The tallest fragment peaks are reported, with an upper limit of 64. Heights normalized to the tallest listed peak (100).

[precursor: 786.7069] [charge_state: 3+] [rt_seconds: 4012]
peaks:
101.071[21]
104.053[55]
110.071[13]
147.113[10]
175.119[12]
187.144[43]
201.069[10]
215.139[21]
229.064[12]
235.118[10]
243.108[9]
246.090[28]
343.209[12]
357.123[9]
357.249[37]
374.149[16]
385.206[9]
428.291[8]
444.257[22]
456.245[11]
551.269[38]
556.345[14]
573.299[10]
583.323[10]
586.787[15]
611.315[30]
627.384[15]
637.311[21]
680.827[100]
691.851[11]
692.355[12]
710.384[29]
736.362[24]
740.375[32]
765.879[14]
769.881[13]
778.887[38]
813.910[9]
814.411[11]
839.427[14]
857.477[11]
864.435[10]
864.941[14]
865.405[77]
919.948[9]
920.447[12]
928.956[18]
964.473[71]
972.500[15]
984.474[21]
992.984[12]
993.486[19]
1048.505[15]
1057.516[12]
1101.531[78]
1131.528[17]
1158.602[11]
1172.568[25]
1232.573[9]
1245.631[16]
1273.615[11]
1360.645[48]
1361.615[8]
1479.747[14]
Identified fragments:
101.07 → imm. Q
104.05 → imm. M
110.07 → imm. H
147.11 → y1
229.06 → b2-NH3
246.09 → b2
357.12 → b3-NH3
357.25 → y3
374.15 → b3
428.29 → y4
556.35 → y6
627.38 → y7
691.85 → y14^2
692.36 → y14^2 iso1
740.38 → y15^2
813.91 → y16^2
814.41 → y16^2 iso1
857.48 → y9
864.44 → y17^2
864.94 → y17^2 iso1
919.95 → y18-H2O^2
920.45 → y18-NH3^2
928.96 → y18^2
972.50 → y10
984.47 → y19-NH3^2
992.98 → y19^2
993.49 → y19^2 iso1
1048.51 → y20-NH3^2
1158.60 → y12
1245.63 → y13
1479.75 → y15
Potential peptides:
- MNQQETFPHSSVDTEAGAAPLK - near certain, 99%
Mods: none
Chemical formula: C100H156N28O36S
Calculated mass: 2357.0958 Da
Error: +1.3 ppm
Share of listed intensity explained: 37%
Cleavages seen: 16 of 21
Protein: Succinoglycan biosynthesis protein (pssC, Q1MD36)
Location: 1-22
Taxon: Rhizobium johnstonii
Measured neutral mass: 2357.099 Da
Order not fixed by the main ion series: M1-N2, S11-V12, T14-E15, G17-A18, P20-L21

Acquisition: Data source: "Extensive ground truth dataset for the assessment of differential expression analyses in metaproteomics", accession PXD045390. FASP (pure cultures, matrix 1) or S-Trap (matrices 2, 3) lysis and tryptic digestion, C18 desalting; peptides mixed at defined ratios; 1 µg on 75 cm C18 nanoLC, 140 min gradient, Orbitrap Exploris 480 DDA top15. Proteolysis was carried out with trypsin. These are HCD spectra acquired on Orbitrap Exploris 480.